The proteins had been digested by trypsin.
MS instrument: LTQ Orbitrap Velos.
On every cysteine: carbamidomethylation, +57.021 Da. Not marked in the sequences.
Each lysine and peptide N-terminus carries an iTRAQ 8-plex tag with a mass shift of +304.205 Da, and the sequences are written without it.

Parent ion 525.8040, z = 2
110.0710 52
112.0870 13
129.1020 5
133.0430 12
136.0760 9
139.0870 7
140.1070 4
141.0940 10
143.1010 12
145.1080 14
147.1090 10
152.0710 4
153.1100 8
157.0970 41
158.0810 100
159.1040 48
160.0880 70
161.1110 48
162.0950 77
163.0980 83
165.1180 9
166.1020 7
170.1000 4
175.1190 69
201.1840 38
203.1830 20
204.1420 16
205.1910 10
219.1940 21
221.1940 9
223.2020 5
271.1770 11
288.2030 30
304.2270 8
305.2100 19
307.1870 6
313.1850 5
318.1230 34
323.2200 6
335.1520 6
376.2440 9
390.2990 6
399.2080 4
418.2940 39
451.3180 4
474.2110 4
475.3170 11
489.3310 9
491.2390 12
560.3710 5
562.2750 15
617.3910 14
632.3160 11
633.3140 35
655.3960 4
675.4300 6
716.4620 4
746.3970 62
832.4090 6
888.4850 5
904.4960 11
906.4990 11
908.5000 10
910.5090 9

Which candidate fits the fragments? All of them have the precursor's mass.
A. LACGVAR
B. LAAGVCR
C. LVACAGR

(B)

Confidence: 99%
Ion assignments: 112.09: imm. R-17; 133.04: imm. C(cam); 175.12: y1; 305.21: tag ion; 318.12: y2-17; 335.15: y2; 390.30: a1; 418.29: b1; 474.21: y4-17; 489.33: b2; 491.24: y4; 560.37: b3; 562.28: y5; 617.39: b4; 633.31: y6; 716.46: b5